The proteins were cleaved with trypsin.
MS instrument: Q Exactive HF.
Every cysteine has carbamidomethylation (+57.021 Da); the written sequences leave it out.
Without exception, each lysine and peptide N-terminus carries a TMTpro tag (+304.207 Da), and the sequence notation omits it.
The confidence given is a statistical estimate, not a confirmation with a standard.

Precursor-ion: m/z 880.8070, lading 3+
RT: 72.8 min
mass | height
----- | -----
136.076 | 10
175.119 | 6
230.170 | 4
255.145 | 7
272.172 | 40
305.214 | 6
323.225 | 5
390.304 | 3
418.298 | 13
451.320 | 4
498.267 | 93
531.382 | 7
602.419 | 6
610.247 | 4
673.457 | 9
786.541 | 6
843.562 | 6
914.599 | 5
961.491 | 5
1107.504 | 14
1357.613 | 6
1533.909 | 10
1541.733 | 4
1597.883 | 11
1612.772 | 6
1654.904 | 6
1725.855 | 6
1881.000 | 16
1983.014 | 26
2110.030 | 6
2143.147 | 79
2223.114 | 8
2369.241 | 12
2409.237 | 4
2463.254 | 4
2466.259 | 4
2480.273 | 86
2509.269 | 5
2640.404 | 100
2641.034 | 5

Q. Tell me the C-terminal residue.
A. It is arginine (R).

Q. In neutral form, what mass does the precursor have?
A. From (m/z − 1.00728) × 3 we get 2639.399 Da.

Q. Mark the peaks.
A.
175.119	y1+ +R
272.172	y2+ +P
498.267	y4+ +PE
1107.504	y10+
2110.030	y20+
2223.114	y21+ +I
418.298	b1+ +L
531.382	b2+ +I
602.419	b3+ +A
673.457	b4+ +A
786.541	b5+ +L
843.562	b6+ +G
914.599	b7+ +A
1533.909	b12+
2143.147	b18+
2369.241	b20+ +PE
255.145	y2-NH3+
390.304	a1+
2640.404	parent+
610.247	int. PPGEND
136.076	imm(Y)
305.214	cleaved tag

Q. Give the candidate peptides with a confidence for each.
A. LIAALGAYTAQRPPGENDPEPR [confident]